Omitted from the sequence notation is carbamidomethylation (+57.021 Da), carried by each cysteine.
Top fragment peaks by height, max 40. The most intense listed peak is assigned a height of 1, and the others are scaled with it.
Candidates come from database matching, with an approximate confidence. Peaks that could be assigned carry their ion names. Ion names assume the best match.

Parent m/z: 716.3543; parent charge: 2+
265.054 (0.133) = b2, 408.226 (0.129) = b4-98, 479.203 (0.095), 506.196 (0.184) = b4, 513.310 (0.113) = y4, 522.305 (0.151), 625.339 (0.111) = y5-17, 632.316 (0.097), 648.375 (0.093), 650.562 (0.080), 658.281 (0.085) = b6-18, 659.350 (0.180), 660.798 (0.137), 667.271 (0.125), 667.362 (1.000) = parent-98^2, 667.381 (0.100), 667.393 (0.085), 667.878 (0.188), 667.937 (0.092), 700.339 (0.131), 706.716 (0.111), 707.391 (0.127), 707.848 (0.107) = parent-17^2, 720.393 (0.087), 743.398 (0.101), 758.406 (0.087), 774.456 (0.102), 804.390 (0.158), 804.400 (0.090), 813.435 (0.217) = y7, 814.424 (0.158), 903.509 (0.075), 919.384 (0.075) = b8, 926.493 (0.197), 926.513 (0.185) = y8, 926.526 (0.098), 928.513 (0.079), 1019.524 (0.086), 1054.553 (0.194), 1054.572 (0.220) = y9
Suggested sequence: S[+79.9663]PLQLGNEPLQR
How sure: highly likely, 90%
Elemental formula: C58H99N18O22P
Precursor mass error: +1.5 ppm
Explained intensity: 44%
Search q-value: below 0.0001
Protein match: Bromodomain and PHD finger-containing protein 3 (BRPF3, Q9ULD4)
Location: 886-897
Organism: Homo sapiens

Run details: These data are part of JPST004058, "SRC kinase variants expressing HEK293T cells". The sample was sourced from Homo sapiens. The proteins underwent trypsin digestion.